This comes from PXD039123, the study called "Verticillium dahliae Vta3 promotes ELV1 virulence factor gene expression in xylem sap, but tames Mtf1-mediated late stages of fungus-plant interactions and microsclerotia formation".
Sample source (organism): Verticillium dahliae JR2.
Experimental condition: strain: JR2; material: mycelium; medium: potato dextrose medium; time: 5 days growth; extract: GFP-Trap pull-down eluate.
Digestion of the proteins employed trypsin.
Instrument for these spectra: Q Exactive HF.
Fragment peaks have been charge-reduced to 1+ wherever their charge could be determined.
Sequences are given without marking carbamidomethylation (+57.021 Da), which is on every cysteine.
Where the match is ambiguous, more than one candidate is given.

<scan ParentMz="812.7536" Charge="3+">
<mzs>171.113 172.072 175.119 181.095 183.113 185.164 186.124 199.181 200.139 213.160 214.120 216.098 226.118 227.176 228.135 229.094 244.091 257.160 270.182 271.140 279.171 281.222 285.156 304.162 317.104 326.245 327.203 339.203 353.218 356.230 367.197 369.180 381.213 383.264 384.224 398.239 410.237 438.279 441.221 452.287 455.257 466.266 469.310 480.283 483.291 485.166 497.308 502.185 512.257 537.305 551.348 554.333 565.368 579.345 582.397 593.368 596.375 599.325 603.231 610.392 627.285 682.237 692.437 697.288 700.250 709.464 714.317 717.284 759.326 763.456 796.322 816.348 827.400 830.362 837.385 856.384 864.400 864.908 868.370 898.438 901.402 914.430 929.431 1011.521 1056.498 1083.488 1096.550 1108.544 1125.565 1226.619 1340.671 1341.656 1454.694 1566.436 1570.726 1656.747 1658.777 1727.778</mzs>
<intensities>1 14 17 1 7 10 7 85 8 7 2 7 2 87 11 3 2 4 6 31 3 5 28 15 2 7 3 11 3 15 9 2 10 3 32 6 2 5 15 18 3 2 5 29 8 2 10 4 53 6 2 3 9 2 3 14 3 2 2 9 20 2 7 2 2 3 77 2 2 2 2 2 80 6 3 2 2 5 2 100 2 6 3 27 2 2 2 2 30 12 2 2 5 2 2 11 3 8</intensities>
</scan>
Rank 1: ILVGNLVASDNNTNLALSDAHER
Estimated confidence: confident
Formula: C102H170N32O37; Calculated monoisotopic mass: 2435.2405 Da; Precursor error: -0.6 ppm; Source protein: LSM2-LSM8 complex subunit LSM8 (LSM8, A0A444RWJ8); Location: 21-43; Neutral mass: 2435.239 Da
Peak annotations: 171.113: internal VA, 172.072: internal GN, 175.119: y_1, 185.164: internal LV-CO, 199.181: a_2, 200.139: internal NL-CO, 213.160: internal LV, 216.098: internal NT, 227.176: b_2, 228.135: internal NL, 229.094: internal NN, 270.182: internal LVG, 271.140: internal VGN, 285.156: internal GNL, 304.162: y_2, 326.245: b_3, 327.203: internal NLV, 383.264: b_4, 384.224: internal LVGN, 398.239: internal NLVA, 441.221: y_3, 469.310: a_5, 480.283: b_5-NH3, 497.308: b_5, 512.257: y_4, 582.397: a_6, 593.368: b_6-NH3, 610.392: b_6, 627.285: y_5, 692.437: b_7-NH3, 697.288: y_6-NH3, 709.464: b_7, 714.317: y_6, 827.400: y_7, 864.400: y_16 2+, 898.438: y_8, 1011.521: y_9, 1108.544: y_10-NH3, 1125.565: y_10, 1226.619: y_11, 1454.694: y_13, 1656.747: y_15